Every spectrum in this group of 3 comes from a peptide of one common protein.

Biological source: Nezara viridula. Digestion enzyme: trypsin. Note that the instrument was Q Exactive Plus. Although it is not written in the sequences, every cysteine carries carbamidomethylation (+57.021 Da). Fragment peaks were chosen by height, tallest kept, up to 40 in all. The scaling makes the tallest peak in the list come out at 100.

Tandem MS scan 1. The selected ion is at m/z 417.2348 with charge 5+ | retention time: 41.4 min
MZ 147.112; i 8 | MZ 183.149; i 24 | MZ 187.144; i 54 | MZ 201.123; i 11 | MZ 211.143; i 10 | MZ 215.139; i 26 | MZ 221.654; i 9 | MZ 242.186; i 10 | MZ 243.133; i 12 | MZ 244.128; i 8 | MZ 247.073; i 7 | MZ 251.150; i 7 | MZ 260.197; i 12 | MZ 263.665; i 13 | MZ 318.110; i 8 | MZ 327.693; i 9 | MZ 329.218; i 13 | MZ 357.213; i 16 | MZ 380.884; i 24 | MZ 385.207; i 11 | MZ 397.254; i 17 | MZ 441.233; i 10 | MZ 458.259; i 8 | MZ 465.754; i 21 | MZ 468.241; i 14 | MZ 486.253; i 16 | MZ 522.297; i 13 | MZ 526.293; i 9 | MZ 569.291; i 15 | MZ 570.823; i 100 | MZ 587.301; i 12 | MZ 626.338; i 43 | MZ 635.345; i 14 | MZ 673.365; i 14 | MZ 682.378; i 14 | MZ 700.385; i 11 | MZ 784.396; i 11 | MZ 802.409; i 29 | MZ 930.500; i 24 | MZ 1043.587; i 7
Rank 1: IKDLETLEPLKEFEHLK (near certain)
Peak assignments: 147.112 -> y(1), 183.149 -> int PL-CO, 187.144 -> int TL-CO, 211.143 -> int PL, 215.139 -> int TL, 242.186 -> b(2), 243.133 -> int LE, 244.128 -> int KD, 251.150 -> int HL, 260.197 -> y(2), 329.218 -> a(3), 357.213 -> b(3), 380.884 -> y(9)³⁺, 397.254 -> y(3), 441.233 -> int TLEP, 465.754 -> y(7)²⁺, 486.253 -> int KDLE, 522.297 -> y(8)²⁺, 526.293 -> y(4), 570.823 -> y(9)²⁺, 626.338 -> y(10)-H2O²⁺, 635.345 -> y(10)²⁺, 673.365 -> y(5), 682.378 -> b(6)-H2O, 700.385 -> b(6), 784.396 -> y(6)-H2O, 802.409 -> y(6), 930.500 -> y(7), 1043.587 -> y(8)

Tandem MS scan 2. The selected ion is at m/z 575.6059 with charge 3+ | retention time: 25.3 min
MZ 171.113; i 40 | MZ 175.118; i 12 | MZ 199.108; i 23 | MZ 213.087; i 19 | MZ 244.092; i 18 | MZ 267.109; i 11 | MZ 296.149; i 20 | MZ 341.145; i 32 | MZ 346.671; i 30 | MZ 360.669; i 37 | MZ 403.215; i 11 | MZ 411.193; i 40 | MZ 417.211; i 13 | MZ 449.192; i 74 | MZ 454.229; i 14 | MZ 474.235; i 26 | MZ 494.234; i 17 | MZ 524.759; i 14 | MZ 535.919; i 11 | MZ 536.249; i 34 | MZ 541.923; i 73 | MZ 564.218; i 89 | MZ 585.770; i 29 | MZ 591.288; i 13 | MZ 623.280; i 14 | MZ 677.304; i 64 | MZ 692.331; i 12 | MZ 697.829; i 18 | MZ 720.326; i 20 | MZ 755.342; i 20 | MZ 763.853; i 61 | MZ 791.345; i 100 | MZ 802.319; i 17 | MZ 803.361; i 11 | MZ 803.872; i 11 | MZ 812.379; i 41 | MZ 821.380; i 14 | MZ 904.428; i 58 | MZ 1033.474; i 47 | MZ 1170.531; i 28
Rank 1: TPDQIHELNLDNCR (near certain)
Peak assignments: 171.113 -> a(2), 175.118 -> y(1), 199.108 -> b(2), 213.087 -> int PD, 244.092 -> int DQ, 267.109 -> int HE, 341.145 -> int PDQ, 346.671 -> b(6)²⁺, 411.193 -> b(7)²⁺, 449.192 -> y(3), 454.229 -> int PDQI, 494.234 -> int DQIH, 524.759 -> b(9)²⁺, 541.923 -> y(13)³⁺, 564.218 -> y(4), 585.770 -> y(9)²⁺, 591.288 -> int PDQIH, 677.304 -> y(5), 692.331 -> b(6), 697.829 -> y(11)-NH3²⁺, 720.326 -> int PDQIHE, 755.342 -> y(12)-NH3²⁺, 763.853 -> y(12)²⁺, 791.345 -> y(6), 803.361 -> b(7)-H2O, 803.872 -> y(13)-NH3²⁺, 812.379 -> y(13)²⁺, 821.380 -> b(7), 904.428 -> y(7), 1033.474 -> y(8), 1170.531 -> y(9)

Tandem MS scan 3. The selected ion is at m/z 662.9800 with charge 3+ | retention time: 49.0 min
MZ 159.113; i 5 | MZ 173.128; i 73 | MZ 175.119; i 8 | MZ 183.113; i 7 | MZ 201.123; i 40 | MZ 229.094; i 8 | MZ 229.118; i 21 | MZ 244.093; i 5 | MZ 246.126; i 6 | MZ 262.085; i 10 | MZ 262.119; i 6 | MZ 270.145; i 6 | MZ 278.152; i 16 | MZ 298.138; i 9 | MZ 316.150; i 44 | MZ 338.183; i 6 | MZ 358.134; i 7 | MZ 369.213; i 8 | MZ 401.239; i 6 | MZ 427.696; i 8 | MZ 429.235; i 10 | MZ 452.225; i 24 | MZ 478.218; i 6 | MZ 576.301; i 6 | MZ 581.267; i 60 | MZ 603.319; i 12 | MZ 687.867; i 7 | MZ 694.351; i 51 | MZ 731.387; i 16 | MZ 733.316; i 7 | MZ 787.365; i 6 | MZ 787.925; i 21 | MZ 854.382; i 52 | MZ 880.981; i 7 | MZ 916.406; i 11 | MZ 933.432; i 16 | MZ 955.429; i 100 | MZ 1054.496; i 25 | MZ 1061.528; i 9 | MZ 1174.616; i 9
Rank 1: SLDLFNNEVTCIENYR (near certain)
Peak assignments: 173.128 -> a(2), 175.119 -> y(1), 183.113 -> b(2)-H2O, 201.123 -> b(2), 229.094 -> int NN, 229.118 -> int LD, 244.093 -> int NE, 262.085 -> int TC, 262.119 -> int FN, 298.138 -> b(3)-H2O, 316.150 -> b(3), 338.183 -> y(2), 358.134 -> int NNE, 401.239 -> a(4), 427.696 -> y(6)²⁺, 429.235 -> b(4), 452.225 -> y(3), 478.218 -> y(7)²⁺, 576.301 -> b(5), 581.267 -> y(4), 694.351 -> y(5), 787.365 -> b(7)-NH3, 854.382 -> y(6), 916.406 -> b(8)-NH3, 933.432 -> b(8), 955.429 -> y(7), 1054.496 -> y(8)

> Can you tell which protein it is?
Acidic leucine-rich nuclear phosphoprotein 32 family member A (NEZAVI_LOCUS15345, A0A9P0HT45).

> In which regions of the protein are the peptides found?
TPDQIHELNLDNCR (13-26), IKDLETLEPLKEFEHLK (95-111), SLDLFNNEVTCIENYR (112-127).

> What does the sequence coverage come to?
Coverage: 47 of 255 residues, 18%.